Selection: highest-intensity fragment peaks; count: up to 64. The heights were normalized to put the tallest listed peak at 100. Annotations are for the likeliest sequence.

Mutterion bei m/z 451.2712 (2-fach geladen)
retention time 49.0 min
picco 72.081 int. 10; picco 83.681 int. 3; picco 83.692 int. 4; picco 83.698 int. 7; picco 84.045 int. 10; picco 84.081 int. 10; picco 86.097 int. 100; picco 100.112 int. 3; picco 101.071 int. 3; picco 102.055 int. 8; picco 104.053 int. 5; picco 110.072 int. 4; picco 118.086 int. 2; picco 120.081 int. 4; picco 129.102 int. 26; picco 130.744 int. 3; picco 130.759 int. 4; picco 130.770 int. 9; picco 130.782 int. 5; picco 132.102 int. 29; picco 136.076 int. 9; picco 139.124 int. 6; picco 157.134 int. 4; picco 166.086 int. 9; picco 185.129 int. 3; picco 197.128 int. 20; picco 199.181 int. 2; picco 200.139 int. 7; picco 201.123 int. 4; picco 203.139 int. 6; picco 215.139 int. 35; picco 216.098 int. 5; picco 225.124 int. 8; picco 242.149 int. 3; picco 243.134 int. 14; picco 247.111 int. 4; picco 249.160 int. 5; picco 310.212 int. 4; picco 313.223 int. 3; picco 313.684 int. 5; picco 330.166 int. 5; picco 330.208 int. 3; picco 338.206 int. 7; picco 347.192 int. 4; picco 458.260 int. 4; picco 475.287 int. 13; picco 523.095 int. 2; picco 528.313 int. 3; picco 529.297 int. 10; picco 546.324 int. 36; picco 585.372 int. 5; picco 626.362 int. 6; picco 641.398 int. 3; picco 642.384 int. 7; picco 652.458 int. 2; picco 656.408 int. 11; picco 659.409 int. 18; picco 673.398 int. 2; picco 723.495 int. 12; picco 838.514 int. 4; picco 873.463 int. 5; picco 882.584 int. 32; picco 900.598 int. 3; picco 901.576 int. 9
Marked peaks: {"y1 +L": 132.102, "y3 +SQ": 347.192, "y4 +K": 475.287, "y5 +A": 546.324, "y6 +I": 659.409, "y6^2": 330.208, "b2 +EL": 243.134, "b6": 642.384, "y2-H2O": 242.149, "y3-NH3": 330.166, "y4-NH3": 458.260, "y5-H2O": 528.313, "y5-NH3": 529.297, "y6-H2O": 641.398, "b2-H2O": 225.124, "b3-H2O": 338.206, "a1": 102.055, "a2": 215.139, "int(IA-CO)": 157.134, "int(IA)": 185.129, "int(AK)": 200.139, "int(SQ)": 216.098, "int(IAK)": 313.223, "imm(E-H2O)": 84.045, "imm(K-NH3)": 84.081, "imm(L/I)": 86.097, "imm(Q)": 101.071}
Best candidate: ELIAKSQL
Chance of being right: 99%
PTMs: none; Calculated mass: 900.5280 Da; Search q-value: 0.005; Protein's organism: Homo sapiens

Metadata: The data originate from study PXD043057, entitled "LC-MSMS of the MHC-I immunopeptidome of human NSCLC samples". The sample material stems from Homo sapiens. Experimental condition: material: lung tumor tissue; clinical group: non-small cell lung carcinoma; extract: MHC class I immunoprecipitation (W6/32), eluted peptides. There was no protease digestion in this experiment. The data come from orbitrap.